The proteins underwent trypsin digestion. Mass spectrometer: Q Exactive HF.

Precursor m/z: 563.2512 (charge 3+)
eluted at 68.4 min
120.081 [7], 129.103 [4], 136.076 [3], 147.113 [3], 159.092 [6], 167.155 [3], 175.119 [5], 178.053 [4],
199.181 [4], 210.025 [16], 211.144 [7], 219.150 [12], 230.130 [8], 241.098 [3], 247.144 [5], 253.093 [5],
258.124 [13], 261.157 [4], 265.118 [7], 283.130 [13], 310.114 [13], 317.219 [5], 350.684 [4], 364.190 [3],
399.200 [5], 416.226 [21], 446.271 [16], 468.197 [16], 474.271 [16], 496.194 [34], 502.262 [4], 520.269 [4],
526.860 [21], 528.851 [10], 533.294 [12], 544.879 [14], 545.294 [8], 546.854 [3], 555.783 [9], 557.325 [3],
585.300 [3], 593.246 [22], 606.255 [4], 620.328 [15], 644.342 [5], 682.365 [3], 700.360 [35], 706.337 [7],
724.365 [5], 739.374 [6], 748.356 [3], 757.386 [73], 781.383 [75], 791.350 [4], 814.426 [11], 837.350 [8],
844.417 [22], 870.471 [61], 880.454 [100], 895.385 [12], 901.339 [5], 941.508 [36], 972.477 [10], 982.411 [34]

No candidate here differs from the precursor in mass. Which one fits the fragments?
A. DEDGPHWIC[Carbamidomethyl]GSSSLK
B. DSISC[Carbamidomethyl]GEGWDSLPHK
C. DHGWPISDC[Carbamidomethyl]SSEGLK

C fits best. Matched fragment ions of the b and y series: 1 for A, 1 for B and 11 for C.

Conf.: very strong
Labelled peaks: {"129.10": "y1-H2O", "147.11": "y1", "159.09": "immonium W", "253.09": "b2", "310.11": "b3", "317.22": "y3", "468.20": "a4", "496.19": "b4", "533.29": "y5", "593.25": "b5", "620.33": "y6", "706.34": "b6", "895.39": "y8", "982.41": "y9"}
Apparently also in the isolation window: FVVGYDTAVR, charge 2, m/z 563.80; its peaks: y1 175.12, b2 247.14, y4 446.27, y6 724.37, y7 781.38, y8 880.45